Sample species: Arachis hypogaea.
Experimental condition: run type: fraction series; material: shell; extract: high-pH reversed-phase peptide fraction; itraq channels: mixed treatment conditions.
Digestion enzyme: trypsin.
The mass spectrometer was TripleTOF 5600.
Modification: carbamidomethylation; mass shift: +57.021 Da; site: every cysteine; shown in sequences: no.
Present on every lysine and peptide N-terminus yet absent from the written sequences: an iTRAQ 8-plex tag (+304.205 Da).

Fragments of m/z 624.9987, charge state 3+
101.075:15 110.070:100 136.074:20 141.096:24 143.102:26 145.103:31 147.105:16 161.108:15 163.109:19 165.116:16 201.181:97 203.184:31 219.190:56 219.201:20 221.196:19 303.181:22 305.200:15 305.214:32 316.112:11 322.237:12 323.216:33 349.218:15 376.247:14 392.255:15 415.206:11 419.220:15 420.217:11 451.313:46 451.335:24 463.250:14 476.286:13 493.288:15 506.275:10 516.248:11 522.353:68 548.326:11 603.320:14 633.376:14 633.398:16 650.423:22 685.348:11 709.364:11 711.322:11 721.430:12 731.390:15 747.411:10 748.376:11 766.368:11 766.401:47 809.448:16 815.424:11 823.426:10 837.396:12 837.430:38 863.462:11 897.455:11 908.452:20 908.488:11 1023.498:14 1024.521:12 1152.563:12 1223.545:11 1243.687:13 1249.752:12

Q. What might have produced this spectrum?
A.
- STESGAADEAQAK, near certain, 99%

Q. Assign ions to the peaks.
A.
522.353 → y2+
766.401 → b5+
451.313 → y1+
837.430 → b6+
305.214 → cleaved tag
650.423 → y3+
908.452 → b7+
633.398 → y3-NH3+
493.288 → b2+
1023.498 → b8+
709.364 → b4+
1223.545 → b10+
316.112 → int ADE
748.376 → b5-H2O+

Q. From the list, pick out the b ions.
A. b2, b4, b5, b6, b7, b8 and b10.

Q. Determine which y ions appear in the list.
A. y1, y2 and y3.